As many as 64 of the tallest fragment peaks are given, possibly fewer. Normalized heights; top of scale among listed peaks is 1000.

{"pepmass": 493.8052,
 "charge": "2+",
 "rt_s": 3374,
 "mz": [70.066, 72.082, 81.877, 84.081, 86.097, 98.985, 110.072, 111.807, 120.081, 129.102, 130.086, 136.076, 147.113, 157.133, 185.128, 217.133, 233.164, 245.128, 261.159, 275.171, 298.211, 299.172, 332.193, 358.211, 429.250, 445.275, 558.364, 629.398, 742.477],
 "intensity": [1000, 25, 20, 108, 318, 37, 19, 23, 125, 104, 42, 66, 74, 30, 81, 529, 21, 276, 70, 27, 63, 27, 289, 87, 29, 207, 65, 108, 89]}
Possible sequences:
#1 FPIVLVGNK - 70%
Peaks accounted for: imm(P) at 70.066 | imm(V) at 72.082 | imm(K-NH3) at 84.081 | imm(L/I) at 86.097 | imm(F) at 120.081 | y1-H2O+ at 129.102 | y1-NH3+ at 130.086 | y1+ at 147.113 | a2+ at 217.133 | b2+ at 245.128 | y2+ at 261.159 | b3+ at 358.211 | y6+ at 629.398 | y7+ at 742.477

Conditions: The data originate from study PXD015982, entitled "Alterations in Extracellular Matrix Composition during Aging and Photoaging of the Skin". The sample analysed here came from Homo sapiens. Digestion enzyme: trypsin. MS used: LTQ Orbitrap Velos.